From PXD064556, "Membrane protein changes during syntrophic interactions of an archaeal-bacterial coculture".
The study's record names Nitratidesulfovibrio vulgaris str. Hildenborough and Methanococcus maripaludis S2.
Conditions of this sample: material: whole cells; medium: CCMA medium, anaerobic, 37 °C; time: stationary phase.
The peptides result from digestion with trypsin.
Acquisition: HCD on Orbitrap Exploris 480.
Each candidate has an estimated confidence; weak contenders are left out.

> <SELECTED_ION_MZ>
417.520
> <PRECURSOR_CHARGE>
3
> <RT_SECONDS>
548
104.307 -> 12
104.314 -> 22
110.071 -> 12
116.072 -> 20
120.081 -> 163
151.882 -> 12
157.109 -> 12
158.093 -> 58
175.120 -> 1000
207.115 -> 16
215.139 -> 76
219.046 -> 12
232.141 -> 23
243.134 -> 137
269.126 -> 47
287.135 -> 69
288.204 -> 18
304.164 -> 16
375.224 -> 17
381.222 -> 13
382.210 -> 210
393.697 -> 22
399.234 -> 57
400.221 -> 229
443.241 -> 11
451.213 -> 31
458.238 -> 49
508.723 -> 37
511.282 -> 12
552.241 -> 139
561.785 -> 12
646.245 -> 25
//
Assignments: y(1) +R (175.120); y(2) +G (232.141); y(4) +PE (458.238); y(5)²⁺ +D (287.135); y(7)²⁺ +GR (393.697); y(8)²⁺ +D (451.213); y(9)²⁺ +D (508.723); y(10)²⁺ +S (552.241); y(1)-H2O (157.109); y(1)-NH3 (158.093); a(2) (207.115); immonium F (120.081)
Peptide call: FSDDGRDPEGR, probability 0.99
PTMs: none | Calculated monoisotopic mass: 1249.5323 Da | Explained intensity: 63% | Cleavages seen: 8 of 10 | Protein: TPR/GGDEF domain protein (DVU_2763, Q727U1) | Protein's organism: Nitratidesulfovibrio vulgaris | Precursor neutral mass: 1249.538 Da | Stretches of unproven order: G5-R6, P8-E9